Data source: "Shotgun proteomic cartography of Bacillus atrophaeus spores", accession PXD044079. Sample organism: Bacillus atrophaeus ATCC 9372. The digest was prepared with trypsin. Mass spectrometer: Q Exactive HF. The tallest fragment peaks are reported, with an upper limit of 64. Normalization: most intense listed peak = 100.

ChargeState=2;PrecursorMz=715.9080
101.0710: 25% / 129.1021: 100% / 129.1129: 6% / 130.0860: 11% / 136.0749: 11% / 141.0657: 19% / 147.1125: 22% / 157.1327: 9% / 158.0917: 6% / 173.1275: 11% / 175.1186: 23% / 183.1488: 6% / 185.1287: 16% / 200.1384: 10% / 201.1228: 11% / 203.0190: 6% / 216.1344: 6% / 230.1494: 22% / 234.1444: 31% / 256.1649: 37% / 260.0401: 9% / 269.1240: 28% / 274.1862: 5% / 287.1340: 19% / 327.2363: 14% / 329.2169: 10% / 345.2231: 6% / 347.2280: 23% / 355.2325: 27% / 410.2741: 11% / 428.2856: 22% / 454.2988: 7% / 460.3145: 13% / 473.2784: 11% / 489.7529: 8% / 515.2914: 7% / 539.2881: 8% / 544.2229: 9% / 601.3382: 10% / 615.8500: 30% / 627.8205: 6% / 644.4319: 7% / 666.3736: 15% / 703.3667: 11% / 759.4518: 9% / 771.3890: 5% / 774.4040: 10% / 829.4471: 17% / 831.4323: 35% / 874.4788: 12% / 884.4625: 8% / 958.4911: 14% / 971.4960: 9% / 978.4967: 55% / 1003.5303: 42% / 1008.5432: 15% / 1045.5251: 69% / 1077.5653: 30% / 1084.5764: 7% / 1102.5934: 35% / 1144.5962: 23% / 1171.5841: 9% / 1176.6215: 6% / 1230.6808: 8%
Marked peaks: 147.11: y1 +K | 234.14: y2 +S | 347.23: y3 +L | 460.31: y4 +I | 644.43: y6 +AL | 759.45: y7 +D | 874.48: y8 +D | 1003.53: y9 +E | 1102.59: y10 +V | 1230.68: y11 +K | 615.85: y11²⁺ | 666.37: y12²⁺ +T | 201.12: b2 +VT | 329.22: b3 +K | 428.29: b4 +V | 971.50: b9 | 1084.58: b10 +I | 129.10: y1-H2O | 130.09: y1-NH3 | 216.13: y2-H2O | 410.27: b4-H2O | 173.13: a2
Interpretation: VTKVEDDALILSK
Estimated probability: 0.99
Modified residues: none; Theoretical neutral mass: 1429.8028 Da; Share of listed intensity explained: 40%; Bond coverage: 11 of 12; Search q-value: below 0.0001; Source protein: 30S ribosomal protein S1 (rpsA, A0ABN3ZBF6); Protein's organism: Bacillus atrophaeus; Order taken from the database: A8-L9
Likely interfering peptide: AIAVVFGASTPKDR [z=2] - 175.12: y1 | 185.13: b2 | 256.16: b3 | 355.23: b4 | 454.30: b5 | 515.29: y4 | 703.37: y6 | 774.40: y7 | 831.43: y8 | 978.50: y9 | 1077.57: y10